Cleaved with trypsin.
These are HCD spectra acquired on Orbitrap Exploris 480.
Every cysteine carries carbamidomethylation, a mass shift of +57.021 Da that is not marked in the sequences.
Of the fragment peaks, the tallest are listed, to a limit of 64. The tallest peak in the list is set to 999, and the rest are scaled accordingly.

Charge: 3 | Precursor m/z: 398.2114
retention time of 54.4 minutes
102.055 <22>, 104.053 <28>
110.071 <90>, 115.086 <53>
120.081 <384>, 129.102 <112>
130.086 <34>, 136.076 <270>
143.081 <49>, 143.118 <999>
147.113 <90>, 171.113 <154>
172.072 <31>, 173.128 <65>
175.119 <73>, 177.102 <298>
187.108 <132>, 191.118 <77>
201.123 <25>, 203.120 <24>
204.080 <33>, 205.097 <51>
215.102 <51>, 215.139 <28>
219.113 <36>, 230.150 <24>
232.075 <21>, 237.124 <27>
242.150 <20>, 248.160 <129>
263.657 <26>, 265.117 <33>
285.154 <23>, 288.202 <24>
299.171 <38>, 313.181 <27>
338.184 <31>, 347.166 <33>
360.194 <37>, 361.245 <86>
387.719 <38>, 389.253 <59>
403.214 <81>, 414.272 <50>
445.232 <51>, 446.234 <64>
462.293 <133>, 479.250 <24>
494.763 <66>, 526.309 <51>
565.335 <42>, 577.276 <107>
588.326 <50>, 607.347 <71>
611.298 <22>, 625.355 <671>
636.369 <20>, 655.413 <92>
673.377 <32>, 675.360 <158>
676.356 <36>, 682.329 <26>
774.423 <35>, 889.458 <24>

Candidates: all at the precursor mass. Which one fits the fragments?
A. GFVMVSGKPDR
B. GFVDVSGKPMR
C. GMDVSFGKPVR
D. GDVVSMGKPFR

B = GFVDVSGKPMR.

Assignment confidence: 0.99
Matched peaks: immonium M (104.05), immonium F (120.08), y1 (175.12), a2 (177.10), b2 (205.10), y6++ (338.18), y7++ (387.72), y3 (403.21), y8++ (445.23), y9++ (494.76), y5 (588.33), y6 (675.36), y7 (774.42), y8 (889.46)